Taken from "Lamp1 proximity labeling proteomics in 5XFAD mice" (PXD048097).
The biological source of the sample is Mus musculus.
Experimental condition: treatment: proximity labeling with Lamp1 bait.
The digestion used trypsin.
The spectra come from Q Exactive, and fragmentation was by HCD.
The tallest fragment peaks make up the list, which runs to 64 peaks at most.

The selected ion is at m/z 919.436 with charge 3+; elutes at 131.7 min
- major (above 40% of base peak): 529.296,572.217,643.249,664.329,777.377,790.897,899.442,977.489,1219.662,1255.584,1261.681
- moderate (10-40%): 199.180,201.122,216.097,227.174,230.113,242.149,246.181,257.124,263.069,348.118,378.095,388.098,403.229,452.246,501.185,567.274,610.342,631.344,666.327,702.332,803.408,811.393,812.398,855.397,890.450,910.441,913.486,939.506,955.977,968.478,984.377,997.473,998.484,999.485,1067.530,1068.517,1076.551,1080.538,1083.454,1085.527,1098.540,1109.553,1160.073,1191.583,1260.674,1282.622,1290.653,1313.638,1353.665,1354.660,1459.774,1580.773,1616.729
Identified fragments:
246.181: y2
529.296: y5
777.377: y7
890.450: y8
977.489: y9
1255.584: y11
1354.660: y12
899.442: b8
1085.527: b10
1616.729: b15
1076.551: y10-64
1191.583: y11-64
1290.653: y12-64
1067.530: b10-18
1068.517: b10-17
Candidate peptides:
1) ASQSQLFHSVTDTVDYSLTM[Oxidation]PGEVK [probable]
Modifications: oxidation on M20 | Elemental formula: C119H186N30O43S | Cleavages seen: 10 of 24 | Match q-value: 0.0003 | Protein match: Brefeldin A-inhibited guanine nucleotide-exchange protein 3 (Arfgef3, Q3UGY8)
Likely also present: IIQQAGQVWFPDSAFK/2 at m/z 917.98, with b2 227.174, y4 452.246, y5 567.274, y6 664.329, y7 811.393, y8 997.473